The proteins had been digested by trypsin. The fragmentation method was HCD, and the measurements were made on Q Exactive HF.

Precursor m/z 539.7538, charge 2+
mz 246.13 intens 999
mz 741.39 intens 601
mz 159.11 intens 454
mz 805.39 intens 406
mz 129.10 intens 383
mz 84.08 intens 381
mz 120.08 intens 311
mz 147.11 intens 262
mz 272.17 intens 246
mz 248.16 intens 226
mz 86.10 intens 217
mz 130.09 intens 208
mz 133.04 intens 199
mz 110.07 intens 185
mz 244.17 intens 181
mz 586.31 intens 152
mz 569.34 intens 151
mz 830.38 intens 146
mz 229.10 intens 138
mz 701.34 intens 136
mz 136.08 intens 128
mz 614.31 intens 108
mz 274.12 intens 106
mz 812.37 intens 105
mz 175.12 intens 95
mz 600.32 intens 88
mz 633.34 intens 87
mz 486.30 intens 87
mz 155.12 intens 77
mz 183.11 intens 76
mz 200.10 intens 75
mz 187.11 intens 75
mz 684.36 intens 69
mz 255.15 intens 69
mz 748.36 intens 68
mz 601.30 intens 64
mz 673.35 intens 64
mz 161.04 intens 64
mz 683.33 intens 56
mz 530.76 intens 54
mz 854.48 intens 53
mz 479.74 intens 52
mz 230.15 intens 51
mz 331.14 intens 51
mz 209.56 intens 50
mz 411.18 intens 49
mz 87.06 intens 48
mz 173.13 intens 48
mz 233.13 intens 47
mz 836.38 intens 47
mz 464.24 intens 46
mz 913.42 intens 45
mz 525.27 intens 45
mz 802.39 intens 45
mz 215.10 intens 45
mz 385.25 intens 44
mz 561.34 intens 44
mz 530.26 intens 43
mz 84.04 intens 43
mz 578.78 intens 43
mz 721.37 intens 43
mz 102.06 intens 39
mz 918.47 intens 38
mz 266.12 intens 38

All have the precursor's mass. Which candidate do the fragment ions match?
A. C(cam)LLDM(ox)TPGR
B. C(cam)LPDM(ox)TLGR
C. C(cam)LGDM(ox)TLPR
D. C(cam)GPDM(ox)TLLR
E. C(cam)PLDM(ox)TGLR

Candidate C. Count of matched b and y ions: 4 for A, 4 for B, 10 for C, 2 for D and 2 for E.

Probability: 99%
Ion assignments: 86.10 [imm(L/I)], 133.04 [a1+], 175.12 [y1+], 246.13 [a2+], 255.15 [y2-NH3+], 272.17 [y2+], 274.12 [b2+], 331.14 [b3+], 385.25 [y3+], 486.30 [y4+], 569.34 [y5-CH4SO+], 633.34 [y5+], 684.36 [y6-CH4SO+], 741.39 [y7-CH4SO+], 748.36 [y6+], 805.39 [y7+], 854.48 [y8-CH4SO+], 918.47 [y8+]